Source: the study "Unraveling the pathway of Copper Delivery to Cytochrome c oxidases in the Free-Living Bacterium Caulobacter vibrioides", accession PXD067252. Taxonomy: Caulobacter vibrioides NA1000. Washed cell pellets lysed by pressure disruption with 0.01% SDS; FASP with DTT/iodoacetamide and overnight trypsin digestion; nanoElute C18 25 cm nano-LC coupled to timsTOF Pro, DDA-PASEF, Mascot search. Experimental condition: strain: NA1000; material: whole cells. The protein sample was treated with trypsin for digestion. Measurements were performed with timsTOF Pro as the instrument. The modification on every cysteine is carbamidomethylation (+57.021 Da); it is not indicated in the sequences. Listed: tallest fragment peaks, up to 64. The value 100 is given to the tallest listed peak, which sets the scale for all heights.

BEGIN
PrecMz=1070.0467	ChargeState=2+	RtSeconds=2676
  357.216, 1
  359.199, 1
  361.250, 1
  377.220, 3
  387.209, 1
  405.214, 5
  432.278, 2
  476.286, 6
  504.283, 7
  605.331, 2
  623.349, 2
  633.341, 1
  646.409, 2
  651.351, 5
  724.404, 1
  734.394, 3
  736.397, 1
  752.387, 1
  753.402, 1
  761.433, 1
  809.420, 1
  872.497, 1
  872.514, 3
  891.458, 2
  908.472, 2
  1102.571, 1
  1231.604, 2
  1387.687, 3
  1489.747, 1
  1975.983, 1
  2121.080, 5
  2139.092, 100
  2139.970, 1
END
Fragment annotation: y3+ 361.25; y4+ 432.28; y6+ 646.41; y8+ 872.51; y10+ 1102.57; y11+ 1231.60; y13+ 1387.69; b4+ 405.21; b5+ 504.28; b6+ 651.35; b7+ 752.39; b8+ 809.42; b9+ 908.47; b4-H2O+ 387.21; b6-H2O+ 633.34; b7-H2O+ 734.39; a4+ 377.22; a5+ 476.29; a7+ 724.40; prec+ 2139.09; internal GSLV 357.22
Candidate sequences:
* FGSLVFTGVEDDPETLATLK (prob. 0.99)
PTMs: none; Chemical formula: C97H151N21O33; Cleavages seen: 11 of 19; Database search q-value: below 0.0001; Taxon: Caulobacter vibrioides; Order not shown by the fragments: F1-L4, P13-E14, T15-L16, T18-K20